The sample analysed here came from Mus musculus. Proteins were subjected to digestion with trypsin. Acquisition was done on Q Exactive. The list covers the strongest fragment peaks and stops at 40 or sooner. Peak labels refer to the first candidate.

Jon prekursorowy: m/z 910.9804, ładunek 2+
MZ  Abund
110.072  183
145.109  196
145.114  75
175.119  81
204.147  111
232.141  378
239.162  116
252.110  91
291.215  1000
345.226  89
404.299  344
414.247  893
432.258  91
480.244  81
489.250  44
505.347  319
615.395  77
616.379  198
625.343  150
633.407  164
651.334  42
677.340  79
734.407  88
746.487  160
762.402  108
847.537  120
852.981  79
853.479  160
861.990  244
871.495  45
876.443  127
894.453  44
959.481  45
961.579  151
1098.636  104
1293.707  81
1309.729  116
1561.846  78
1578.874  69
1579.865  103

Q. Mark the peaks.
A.
291.22 → y1
404.30 → y2
505.35 → y3
633.41 → y4
746.49 → y5
847.54 → y6
961.58 → y7
1098.64 → y8
1309.73 → y10
232.14 → b1
345.23 → b2
615.40 → y4-H2O
616.38 → y4-NH3
414.25 → b3-H3PO4
625.34 → b5-H3PO4
762.40 → b6-H3PO4
876.44 → b7-H3PO4
489.25 → b8-H3PO4++
204.15 → a1
861.99 → p-H3PO4++
252.11 → int(NH)
677.34 → int(PNHNTL)
110.07 → H immonium
145.11 → cleaved tag

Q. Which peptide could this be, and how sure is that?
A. (+144.10)-SLS(+79.97)PNHNTLQTLK(+144.10)
Match confidence: very high
Other contenders: none found

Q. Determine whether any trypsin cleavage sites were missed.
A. Zero missed sites.